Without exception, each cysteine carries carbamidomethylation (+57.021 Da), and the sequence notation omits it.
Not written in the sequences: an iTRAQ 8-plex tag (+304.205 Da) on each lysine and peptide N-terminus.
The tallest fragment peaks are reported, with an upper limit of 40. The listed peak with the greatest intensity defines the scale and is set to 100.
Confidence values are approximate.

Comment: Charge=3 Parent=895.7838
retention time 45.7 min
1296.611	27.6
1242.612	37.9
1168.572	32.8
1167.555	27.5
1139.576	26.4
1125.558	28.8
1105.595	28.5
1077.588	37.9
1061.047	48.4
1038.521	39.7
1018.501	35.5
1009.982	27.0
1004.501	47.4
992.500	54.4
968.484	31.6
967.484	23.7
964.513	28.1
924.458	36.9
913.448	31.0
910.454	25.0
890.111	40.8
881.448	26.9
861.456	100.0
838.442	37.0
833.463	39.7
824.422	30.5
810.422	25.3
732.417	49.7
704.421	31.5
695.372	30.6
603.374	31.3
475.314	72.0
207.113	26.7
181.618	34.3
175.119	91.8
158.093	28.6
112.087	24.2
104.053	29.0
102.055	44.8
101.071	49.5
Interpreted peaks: none
Peptide call: unassigned
Neutral mass: 2684.330 Da

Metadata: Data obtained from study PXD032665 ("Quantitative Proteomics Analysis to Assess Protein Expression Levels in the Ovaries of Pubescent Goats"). Sampled organism(s): Capra hircus. Conditions of this sample: strain: Anhui white goat; material: ovary; itraq mix: prepubertal and pubertal ovaries. The proteins underwent trypsin digestion. Instrument used: Q Exactive HF.